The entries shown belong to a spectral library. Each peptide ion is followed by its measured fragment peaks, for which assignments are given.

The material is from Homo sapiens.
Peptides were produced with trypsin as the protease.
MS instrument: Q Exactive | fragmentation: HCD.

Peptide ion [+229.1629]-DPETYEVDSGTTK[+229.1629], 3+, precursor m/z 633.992
102.055 / 28 imm. E
110.072 / 39
136.076 / 100 imm. Y
175.119 / 6
183.113 / 5
211.108 / 5
215.102 / 5 internal VD
230.169 / 42 whole tag
237.123 / 6 internal TY-CO
248.180 / 11
265.118 / 6 internal TY
293.113 / 11 internal YE
309.194 / 6 y4-H2O++
327.669 / 6
343.254 / 5
345.197 / 33 b1
376.275 / 42 y1
477.323 / 34 y2
543.297 / 7 a3
562.821 / 5
571.292 / 30 b3
578.370 / 16 y3
589.395 / 11
597.331 / 7
601.891 / 6
606.339 / 11
617.384 / 6 y4-H2O
628.311 / 7 prec-NH3+++
644.345 / 8 a4
654.329 / 35 b4-H2O
672.340 / 55 b4
704.413 / 10 y5-H2O
722.424 / 19 y5
807.407 / 11 a5
817.392 / 6 b5-H2O
819.441 / 9 y6-H2O
835.403 / 26 b5
837.453 / 16 y6
936.447 / 9 a6
964.445 / 43 b6
Probability: 99%

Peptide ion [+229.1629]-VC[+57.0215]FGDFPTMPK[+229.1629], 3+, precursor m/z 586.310
104.053 / 14 imm. M
110.071 / 3
120.081 / 70 imm. F
136.075 / 5
171.112 / 12 internal PT-CO
175.118 / 2
176.159 / 3
181.097 / 15 internal PT-H2O
199.107 / 10 internal PT
230.169 / 29 whole tag
237.167 / 14 y2++
248.178 / 3
301.242 / 5 a1
312.136 / 2
315.201 / 2
329.237 / 12 b1
376.275 / 28 y1
430.286 / 2
455.317 / 24 y2-H2O
461.273 / 2 a2
472.324 / 2
473.328 / 100 y2
489.268 / 17 b2
543.369 / 4
568.400 / 9
604.367 / 9 y3
608.341 / 3 a3
636.336 / 6 b3
693.358 / 5 b4
705.415 / 8 y4
711.878 / 6
715.400 / 8
736.399 / 4
747.397 / 3
769.464 / 2
802.467 / 4 y5
808.384 / 83 b5
927.457 / 7 a6
955.452 / 19 b6
1135.538 / 4 b8-H2O
Probability: 99%

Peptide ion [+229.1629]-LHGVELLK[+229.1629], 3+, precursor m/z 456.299
102.055 / 15 imm. E
110.071 / 64 imm. H
120.081 / 15
136.075 / 16
157.097 / 7 internal GV
174.054 / 4
175.118 / 11
176.159 / 4
197.128 / 6
199.180 / 4
215.138 / 11
226.662 / 44
229.118 / 4 internal VE
230.169 / 47 whole tag
240.158 / 4
240.660 / 93 b2++
248.180 / 6
255.173 / 21
269.170 / 86 b3++
288.202 / 6
304.707 / 60
315.258 / 17 a1
318.704 / 24 b4++
343.253 / 39 b1
369.228 / 4
375.271 / 4
376.275 / 100 y1
383.226 / 31 b5++
452.317 / 7 a2
480.312 / 23 b2
488.355 / 4
489.359 / 82 y2
537.334 / 72 b3
602.442 / 30 y3
608.407 / 10 a4
636.402 / 16 b4
713.472 / 13 y4-H2O
731.484 / 22 y4
737.449 / 4 a5
765.444 / 19 b5
Probability: 99%

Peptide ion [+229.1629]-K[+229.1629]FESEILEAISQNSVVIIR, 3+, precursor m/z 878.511
120.080 / 4 imm. F
136.075 / 4
175.118 / 21 y1
216.097 / 5 internal SQ
230.169 / 12 whole tag
243.133 / 4 internal EI
271.175 / 5 y2-NH3
288.202 / 5 y2
314.169 / 4 internal LEA
376.274 / 4
401.285 / 6 y3
432.272 / 12 b3++
461.790 / 4
475.788 / 8 b4++
500.353 / 7 y4
526.311 / 33
539.808 / 6
540.309 / 100 b5++
582.853 / 19
587.425 / 4 b1
596.353 / 5
596.850 / 58 b6++
599.421 / 4 y5
653.392 / 40 b7++
686.453 / 9 y6
703.916 / 5
717.913 / 50 b8++
753.431 / 26 b9++
800.495 / 12 y7
928.553 / 10 y8
1015.584 / 41 y9
1051.614 / 5 a5
1079.610 / 17 b5
1128.668 / 14 y10
1192.694 / 7 b6
1199.705 / 15 y11
1328.747 / 14 y12
1434.818 / 5 b8
1441.831 / 8 y13
1505.855 / 4 b9
Probability: 99%